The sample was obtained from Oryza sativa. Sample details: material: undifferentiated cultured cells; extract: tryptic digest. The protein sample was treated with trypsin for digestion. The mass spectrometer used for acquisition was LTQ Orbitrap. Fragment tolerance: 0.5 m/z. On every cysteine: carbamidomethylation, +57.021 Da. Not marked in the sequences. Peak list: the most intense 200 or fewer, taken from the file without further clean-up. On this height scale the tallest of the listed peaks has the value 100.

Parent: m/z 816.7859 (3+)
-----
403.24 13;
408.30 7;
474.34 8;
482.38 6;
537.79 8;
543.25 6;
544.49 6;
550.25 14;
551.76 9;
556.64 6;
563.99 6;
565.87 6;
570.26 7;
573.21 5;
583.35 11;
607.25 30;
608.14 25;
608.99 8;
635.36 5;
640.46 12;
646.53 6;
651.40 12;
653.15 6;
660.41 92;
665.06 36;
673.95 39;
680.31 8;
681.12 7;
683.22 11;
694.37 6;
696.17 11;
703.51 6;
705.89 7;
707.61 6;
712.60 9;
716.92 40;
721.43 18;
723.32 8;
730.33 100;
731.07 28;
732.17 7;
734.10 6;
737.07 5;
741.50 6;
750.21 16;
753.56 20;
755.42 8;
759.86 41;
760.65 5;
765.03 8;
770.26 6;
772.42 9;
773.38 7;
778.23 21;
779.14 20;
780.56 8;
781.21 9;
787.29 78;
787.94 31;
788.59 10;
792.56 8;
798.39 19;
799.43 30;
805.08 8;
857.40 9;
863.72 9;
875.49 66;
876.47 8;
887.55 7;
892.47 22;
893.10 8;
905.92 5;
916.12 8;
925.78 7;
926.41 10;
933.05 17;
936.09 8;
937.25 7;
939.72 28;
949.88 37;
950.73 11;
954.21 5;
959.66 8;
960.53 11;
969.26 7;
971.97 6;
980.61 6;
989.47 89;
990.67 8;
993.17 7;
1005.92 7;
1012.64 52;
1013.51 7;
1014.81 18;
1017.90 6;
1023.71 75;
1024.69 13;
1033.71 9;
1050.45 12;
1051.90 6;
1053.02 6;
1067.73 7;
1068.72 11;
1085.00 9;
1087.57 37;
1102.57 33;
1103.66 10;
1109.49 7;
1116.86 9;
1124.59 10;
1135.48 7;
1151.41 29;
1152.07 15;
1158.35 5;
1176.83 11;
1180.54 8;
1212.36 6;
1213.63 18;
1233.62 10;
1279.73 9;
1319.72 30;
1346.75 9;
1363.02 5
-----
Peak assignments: [(403.24, "y3 +QQK"), (550.25, "y4 +F"), (778.23, "y6 +LD"), (875.49, "y7 +P"), (989.47, "y8 +N"), (1102.57, "y9 +I"), (551.76, "y9^2"), (1233.62, "y10 +M"), (716.92, "y13^2 +AAG"), (721.43, "b7"), (544.49, "b11^2"), (1346.75, "b14 +AGM"), (673.95, "b14^2"), (730.33, "b15^2 +I"), (787.29, "b16^2 +N"), (892.47, "b18^2 +PL"), (949.88, "b19^2 +D"), (1023.71, "b20^2 +F"), (1152.07, "b22^2 +QQ"), (857.40, "y7-H2O"), (665.06, "y5 or b14-H2O^2"), (1087.57, "b11 or b21^2"), (876.47, "y7 iso1"), (990.67, "y8 iso1"), (1103.66, "y9 iso1")]
Ranking:
#1 RPLGIPSVPVAAGMINPLDFQQK | secure
Precursor error: -0.0 ppm
Backbone bonds with an ion: 12 of 22
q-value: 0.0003
Order not fixed by the main ion series: R1-S7, V8-V10, A12-G13